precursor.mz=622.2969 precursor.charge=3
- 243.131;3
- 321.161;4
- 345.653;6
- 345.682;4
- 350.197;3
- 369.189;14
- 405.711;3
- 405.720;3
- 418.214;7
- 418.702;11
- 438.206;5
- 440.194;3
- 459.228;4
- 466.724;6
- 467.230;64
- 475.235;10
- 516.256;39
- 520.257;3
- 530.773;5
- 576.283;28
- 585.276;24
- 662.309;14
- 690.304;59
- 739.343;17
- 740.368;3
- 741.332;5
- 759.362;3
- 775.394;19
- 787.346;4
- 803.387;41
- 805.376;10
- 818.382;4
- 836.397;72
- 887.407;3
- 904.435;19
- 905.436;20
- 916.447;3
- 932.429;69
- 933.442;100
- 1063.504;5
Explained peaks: none
Assignment: unknown
Precursor neutral mass: 1863.869 Da

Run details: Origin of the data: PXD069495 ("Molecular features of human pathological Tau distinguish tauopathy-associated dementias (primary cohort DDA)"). Organism(s): Homo sapiens. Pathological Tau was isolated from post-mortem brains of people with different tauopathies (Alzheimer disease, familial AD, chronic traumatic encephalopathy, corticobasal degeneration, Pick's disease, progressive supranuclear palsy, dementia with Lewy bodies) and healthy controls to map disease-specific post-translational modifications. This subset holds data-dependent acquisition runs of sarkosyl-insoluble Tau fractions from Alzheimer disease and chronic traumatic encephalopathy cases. Experimental condition: material: cerebral cortex; clinical group: Alzheimer disease; extract: sarkosyl-insoluble fraction. The peptides come from proteins digested with trypsin. Spectra from timsTOF Pro.